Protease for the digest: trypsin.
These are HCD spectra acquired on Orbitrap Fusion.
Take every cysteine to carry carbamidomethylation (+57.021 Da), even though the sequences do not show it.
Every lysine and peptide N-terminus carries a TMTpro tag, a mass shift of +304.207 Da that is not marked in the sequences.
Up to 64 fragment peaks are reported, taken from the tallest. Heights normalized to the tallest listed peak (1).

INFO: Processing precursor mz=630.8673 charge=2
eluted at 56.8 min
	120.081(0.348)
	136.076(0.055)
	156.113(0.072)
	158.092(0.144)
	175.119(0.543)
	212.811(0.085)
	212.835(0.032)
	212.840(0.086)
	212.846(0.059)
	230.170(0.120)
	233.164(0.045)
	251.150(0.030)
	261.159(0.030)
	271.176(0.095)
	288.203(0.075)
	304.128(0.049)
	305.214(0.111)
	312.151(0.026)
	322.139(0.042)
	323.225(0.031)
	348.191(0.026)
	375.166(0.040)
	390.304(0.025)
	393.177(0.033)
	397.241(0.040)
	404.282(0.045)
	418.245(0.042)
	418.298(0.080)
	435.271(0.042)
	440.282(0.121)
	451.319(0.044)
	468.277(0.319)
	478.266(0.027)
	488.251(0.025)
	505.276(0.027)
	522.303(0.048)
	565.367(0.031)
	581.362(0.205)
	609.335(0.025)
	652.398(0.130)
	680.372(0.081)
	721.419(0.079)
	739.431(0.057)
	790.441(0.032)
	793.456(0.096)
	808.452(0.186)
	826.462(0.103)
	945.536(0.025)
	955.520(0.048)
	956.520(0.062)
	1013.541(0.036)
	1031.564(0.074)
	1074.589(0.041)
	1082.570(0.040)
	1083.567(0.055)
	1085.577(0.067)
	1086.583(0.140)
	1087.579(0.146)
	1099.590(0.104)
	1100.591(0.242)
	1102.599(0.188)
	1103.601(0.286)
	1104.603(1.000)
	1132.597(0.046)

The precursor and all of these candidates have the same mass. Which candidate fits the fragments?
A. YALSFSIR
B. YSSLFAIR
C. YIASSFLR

The answer is C, YIASSFLR.

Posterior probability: 99%
What each peak is: 120.081: imm F | 136.076: imm Y | 158.092: y1-NH3+ | 175.119: y1+ | 233.164: int(FL-CO) | 261.159: int(FL) | 271.176: y2-NH3+ | 288.203: y2+ | 304.128: int(SSF-H2O) | 305.214: cleaved tag | 322.139: int(SSF) | 348.191: int(SFL) | 393.177: int(ASSF) | 418.245: y3-NH3+ | 435.271: y3+ | 440.282: a1+ | 468.277: b1+ | 505.276: y4-NH3+ | 522.303: y4+ | 581.362: b2+ | 609.335: y5+ | 652.398: b3+ | 680.372: y6+ | 721.419: b4-H2O+ | 739.431: b4+ | 793.456: y7+ | 808.452: b5-H2O+ | 826.462: b5+ | 955.520: b6-H2O+